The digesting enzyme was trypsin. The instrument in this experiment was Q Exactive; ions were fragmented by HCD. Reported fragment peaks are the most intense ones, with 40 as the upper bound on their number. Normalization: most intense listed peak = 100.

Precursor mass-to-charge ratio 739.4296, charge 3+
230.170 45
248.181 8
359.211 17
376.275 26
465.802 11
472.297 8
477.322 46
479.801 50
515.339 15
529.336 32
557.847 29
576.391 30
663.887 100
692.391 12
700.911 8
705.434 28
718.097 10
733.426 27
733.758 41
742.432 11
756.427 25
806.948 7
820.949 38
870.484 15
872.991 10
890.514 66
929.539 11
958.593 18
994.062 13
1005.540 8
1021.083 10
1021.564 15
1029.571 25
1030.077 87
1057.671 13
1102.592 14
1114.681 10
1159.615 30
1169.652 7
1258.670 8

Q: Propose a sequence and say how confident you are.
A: [+229.1629]-EIK[+229.1629]EVGPDGQEVTK[+229.1629]
Chance of being right: 99%

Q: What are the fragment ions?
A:
y(1): 376.275
y(2): 477.322
y(3): 576.391
y(4): 705.434
y(6): 890.514
y(7): 1005.540
y(8): 1102.592
y(9): 1159.615
y(12)²⁺: 872.991
y(13)²⁺: 929.539
b(1): 359.211
b(2): 472.297
b(4): 958.593
b(4)²⁺: 479.801
b(5): 1057.671
b(5)²⁺: 529.336
b(6): 1114.681
b(6)²⁺: 557.847
b(8)²⁺: 663.887
b(9)²⁺: 692.391
b(10)²⁺: 756.427
b(11)²⁺: 820.949
b(12)²⁺: 870.484
precursor-H2O³⁺: 733.426
precursor-NH3³⁺: 733.758
cleaved tag: 230.170

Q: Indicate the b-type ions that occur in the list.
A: b1, b2, b4, b5, b6, b8, b9, b10, b11 and b12.

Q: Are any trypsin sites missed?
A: Missed cleavages: 1; C-terminal to K3.

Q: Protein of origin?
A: Eukaryotic translation initiation factor 2 subunit alpha homolog (At2g40290, Q9SIZ2), residues 166 to 179.